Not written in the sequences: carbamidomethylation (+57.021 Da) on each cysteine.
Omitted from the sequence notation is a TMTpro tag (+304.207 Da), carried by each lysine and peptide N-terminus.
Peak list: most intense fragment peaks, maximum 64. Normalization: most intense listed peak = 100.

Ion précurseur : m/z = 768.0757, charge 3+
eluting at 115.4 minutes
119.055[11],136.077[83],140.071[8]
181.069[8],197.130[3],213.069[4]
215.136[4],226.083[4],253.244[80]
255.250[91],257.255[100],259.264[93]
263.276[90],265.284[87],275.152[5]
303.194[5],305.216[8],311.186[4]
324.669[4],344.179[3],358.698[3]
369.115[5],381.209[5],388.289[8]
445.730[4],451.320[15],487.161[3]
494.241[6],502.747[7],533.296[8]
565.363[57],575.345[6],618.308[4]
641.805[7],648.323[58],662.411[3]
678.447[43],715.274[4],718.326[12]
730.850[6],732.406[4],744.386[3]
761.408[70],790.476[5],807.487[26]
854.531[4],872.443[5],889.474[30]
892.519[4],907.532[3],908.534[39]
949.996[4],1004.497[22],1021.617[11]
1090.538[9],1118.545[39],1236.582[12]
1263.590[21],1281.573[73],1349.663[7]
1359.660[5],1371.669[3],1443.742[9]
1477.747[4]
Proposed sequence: NNDLQDNYLTELNK, confident, 99%
Elemental formula: C87[13C]14H162N22[15N]4O34
Precursor mass error: -2.0 ppm
Precursor neutral mass: 2301.205 Da
Peak identities: [(136.077, "immonium Y"), (761.408, "b4"), (648.323, "b3"), (565.363, "y2"), (678.447, "y3"), (1118.545, "b7"), (908.534, "y5"), (889.474, "b5"), (807.487, "y4"), (1004.497, "b6"), (1263.590, "b8-H2O"), (451.320, "y1"), (1021.617, "y6"), (1090.538, "a7"), (533.296, "b2"), (305.216, "tag ion"), (872.443, "b5-NH3"), (344.179, "int LTE"), (744.386, "b4-NH3")]

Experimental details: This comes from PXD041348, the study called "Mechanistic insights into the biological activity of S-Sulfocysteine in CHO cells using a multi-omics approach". The sample derives from Cricetulus griseus. Sample details: run type: fraction series; strain: CHO-K1 GS; material: cells; extract: tryptic peptides, high pH reversed-phase fraction; fraction: fraction 2. The sample was digested using trypsin. These spectra were measured on timsTOF Pro.